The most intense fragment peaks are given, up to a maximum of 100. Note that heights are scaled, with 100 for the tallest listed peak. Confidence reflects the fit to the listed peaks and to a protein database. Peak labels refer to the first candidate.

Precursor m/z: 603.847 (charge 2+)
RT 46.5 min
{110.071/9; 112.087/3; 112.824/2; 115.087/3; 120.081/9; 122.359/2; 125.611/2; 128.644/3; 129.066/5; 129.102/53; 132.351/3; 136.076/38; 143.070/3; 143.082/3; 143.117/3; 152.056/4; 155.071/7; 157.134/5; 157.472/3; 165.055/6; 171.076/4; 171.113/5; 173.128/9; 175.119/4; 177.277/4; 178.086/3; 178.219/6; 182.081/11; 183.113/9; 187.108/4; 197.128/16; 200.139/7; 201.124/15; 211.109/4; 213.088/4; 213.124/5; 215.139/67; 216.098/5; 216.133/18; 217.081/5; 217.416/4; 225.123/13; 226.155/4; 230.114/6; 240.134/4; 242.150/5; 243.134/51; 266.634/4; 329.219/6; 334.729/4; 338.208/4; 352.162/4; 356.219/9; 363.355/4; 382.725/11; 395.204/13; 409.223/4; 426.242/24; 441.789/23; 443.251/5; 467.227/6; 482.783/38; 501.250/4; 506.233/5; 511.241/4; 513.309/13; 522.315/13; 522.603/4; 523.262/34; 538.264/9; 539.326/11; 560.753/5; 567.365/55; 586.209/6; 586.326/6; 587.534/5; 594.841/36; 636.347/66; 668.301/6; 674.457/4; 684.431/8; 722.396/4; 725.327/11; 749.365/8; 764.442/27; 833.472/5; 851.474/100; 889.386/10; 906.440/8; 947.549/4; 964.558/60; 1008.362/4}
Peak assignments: [(182.081, "y1"), (395.204, "y3"), (523.262, "y4"), (636.347, "y5"), (764.442, "y6"), (382.725, "y6^2"), (851.474, "y7"), (426.242, "y7^2"), (964.558, "y8"), (482.783, "y8^2"), (539.326, "y9^2"), (243.134, "b2"), (356.219, "b3"), (443.251, "b4"), (684.431, "b6"), (513.309, "b9^2"), (506.233, "y4-NH3"), (225.123, "b2-H2O"), (338.208, "b3-H2O"), (215.139, "a2"), (594.841, "precursor-H2O^2"), (173.128, "int. IS-CO"), (183.113, "int. IS-H2O"), (201.124, "int. IS"), (216.133, "int. SK"), (242.150, "int. LQ"), (329.219, "int. ISK"), (112.087, "immonium R-NH3"), (136.076, "immonium Y")]
Shortlist:
1. EIISKLQGRY: almost certain, 99%
PTMs: none; Chemical formula: C54H91N15O16; Calculated mass: 1205.6768 Da; Bonds covered: 8 of 9; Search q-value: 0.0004; Organism: Homo sapiens; Measured neutral mass: 1205.679 Da; Order taken from the database: G8-R9

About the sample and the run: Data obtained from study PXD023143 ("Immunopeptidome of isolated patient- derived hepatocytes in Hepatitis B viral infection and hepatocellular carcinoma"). Sampled organism(s): Homo sapiens. Conditions of this sample: extract: HLA-I bound peptides (immunoprecipitation). The peptides went into the measurement without being digested by a protease. Note that the data were acquired on Orbitrap Fusion Lumos with HCD fragmentation.